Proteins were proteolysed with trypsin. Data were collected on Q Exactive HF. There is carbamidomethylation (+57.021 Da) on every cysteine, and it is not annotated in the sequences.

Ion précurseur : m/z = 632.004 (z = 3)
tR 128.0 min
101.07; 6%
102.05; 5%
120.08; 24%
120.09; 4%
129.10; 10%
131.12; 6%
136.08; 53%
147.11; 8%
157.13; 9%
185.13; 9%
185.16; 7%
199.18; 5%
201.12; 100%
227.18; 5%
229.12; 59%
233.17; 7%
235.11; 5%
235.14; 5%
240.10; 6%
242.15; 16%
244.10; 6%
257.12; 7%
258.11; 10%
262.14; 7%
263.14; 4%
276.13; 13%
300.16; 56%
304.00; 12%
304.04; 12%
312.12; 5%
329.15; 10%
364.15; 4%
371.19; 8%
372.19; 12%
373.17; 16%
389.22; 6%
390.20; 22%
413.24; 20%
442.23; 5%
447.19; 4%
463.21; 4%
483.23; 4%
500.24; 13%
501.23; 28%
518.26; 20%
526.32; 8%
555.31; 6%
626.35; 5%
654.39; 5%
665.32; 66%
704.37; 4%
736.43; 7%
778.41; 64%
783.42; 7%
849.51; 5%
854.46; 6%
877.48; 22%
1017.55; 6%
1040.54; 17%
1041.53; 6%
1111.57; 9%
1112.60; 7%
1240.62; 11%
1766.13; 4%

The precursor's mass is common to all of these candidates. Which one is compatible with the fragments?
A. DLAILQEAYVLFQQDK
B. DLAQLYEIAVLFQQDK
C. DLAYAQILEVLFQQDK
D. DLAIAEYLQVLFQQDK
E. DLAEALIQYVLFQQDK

A, which is DLAILQEAYVLFQQDK. Matches among the b and y ions: 17 for A, 10 for B, 10 for C, 10 for D and 12 for E.

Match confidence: confident, 99%
Annotation:
m/z 201.12: a2
m/z 665.32: y5
m/z 778.41: y6
m/z 229.12: b2
m/z 300.16: b3
m/z 136.08: Y immonium
m/z 501.23: y4-NH3
m/z 120.08: F immonium
m/z 877.48: y7
m/z 390.20: y3
m/z 413.24: b4
m/z 518.26: y4
m/z 1040.54: y8
m/z 242.15: int(LQ)
m/z 373.17: y3-NH3
m/z 500.24: y4-H2O
m/z 276.13: int(FQ)
m/z 372.19: y3-H2O
m/z 1240.62: y10
m/z 329.15: int(QEA)
m/z 129.10: y1-H2O
m/z 258.11: int(QE)
m/z 157.13: int(LA-CO)
m/z 185.13: int(LA)
m/z 1111.57: y9
m/z 147.11: y1
m/z 371.19: int(LQE)
m/z 526.32: b5
m/z 257.12: int(QQ)
m/z 262.14: y2
m/z 783.42: b7
m/z 389.22: int(LFQ)
m/z 854.46: b8
m/z 240.10: int(QE-H2O)
m/z 101.07: Q immonium
m/z 442.23: int(LQEA)
m/z 235.14: int(YV-CO)
m/z 235.11: int(AY)
m/z 654.39: b6
m/z 102.05: E immonium
m/z 199.18: int(IL-CO)
m/z 227.18: int(IL)
m/z 263.14: int(YV)
m/z 364.15: int(EAY)